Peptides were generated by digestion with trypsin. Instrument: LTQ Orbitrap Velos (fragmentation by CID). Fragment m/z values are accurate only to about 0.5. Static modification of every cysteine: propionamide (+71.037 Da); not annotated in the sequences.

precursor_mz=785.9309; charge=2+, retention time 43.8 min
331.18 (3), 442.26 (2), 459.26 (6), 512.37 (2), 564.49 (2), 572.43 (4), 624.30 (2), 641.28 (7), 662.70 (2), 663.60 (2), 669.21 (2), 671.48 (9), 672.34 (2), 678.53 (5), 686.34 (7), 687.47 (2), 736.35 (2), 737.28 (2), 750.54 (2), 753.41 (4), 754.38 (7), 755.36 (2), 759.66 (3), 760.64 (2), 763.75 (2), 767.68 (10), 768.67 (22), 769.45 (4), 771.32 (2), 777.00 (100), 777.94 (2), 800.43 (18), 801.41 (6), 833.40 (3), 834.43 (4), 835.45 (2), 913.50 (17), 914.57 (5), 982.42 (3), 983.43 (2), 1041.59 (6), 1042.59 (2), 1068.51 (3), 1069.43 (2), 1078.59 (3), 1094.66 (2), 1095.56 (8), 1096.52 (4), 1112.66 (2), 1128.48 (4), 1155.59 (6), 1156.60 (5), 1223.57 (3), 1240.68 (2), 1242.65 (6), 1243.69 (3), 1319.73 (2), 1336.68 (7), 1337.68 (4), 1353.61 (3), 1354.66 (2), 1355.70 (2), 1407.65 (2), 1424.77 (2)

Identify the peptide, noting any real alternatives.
{"QSLSNQLNNLQIAK": "confident, 99%"}

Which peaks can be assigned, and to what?
777.00 is parent-H2O++, 800.43 is y7, 913.50 is y8, 1095.56 is b10-NH3, 754.38 is b7-NH3, 686.34 is y6, 1336.68 is b12-NH3, 641.28 is b6-NH3, 1242.65 is y11, 1155.59 is y10, 801.41 is y7 isotope, 459.26 is y4, 1041.59 is y9, 914.57 is y8 isotope, 678.53 is y12++, 1156.60 is y10 isotope, 1096.52 is b10-NH3 isotope, 753.41 is b7-H2O, 572.43 is y5, 331.18 is y3, 982.42 is b9-NH3, 1353.61 is b12, 1243.69 is y11 isotope, 1223.57 is b11-NH3, 1240.68 is b11, 1355.70 is y12, 1112.66 is b10, 1042.59 is y9 isotope, 1354.66 is b12 isotope, 1407.65 is b13-NH3, 755.36 is b7-NH3 isotope, 983.43 is b9-NH3 isotope, 771.32 is b7, 687.47 is y6 isotope

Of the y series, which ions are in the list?
y3, y4, y5, y6, y7, y8, y9, y10, y11 and y12.